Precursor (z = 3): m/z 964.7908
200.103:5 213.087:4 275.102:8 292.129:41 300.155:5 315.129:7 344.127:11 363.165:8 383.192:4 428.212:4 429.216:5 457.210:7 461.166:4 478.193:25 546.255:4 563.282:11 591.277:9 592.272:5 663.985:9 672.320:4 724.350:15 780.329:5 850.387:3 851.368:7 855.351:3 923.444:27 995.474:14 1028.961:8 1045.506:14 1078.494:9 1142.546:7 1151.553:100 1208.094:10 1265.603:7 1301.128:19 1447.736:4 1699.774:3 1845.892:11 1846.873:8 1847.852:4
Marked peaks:
y20 2+	1151.553
b2	292.129
y16 2+	923.444
b4	478.193
y23 2+	1301.128
y18 2+	1045.506
internal PDM	344.127
a5	563.282
y16	1845.892
y21 2+	1208.094
b5	591.277
b3	363.165
b2-NH3	275.102
y22 2+	1265.603
y20-H2O 2+	1142.546
internal IPDM	457.210
internal QAD	315.129
internal QA	200.103
internal ADI	300.155
y12	1447.736
b4-NH3	461.166
internal PD	213.087
internal QADI	428.212
Call: YQADIPDMLPEGDSDEREQSKLEVK
Conf.: 90%
Modified residues: none
Calculated monoisotopic mass: 2891.3495 Da
Error: +0.4 ppm
Backbone bonds with an ion: 7 of 24
Precursor neutral mass: 2891.351 Da
Order not fixed by the main ion series: Y1-Q2, P6-D7, M8-L9, P10-D13, S14-K25

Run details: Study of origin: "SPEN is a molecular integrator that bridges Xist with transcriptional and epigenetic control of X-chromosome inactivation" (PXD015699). Sampled organism(s): Mus musculus. The sample: material: nuclear extract; extract: GFP-trap immunoprecipitate. Digestion was done with trypsin. Instrument: Q Exactive HF-X, HCD.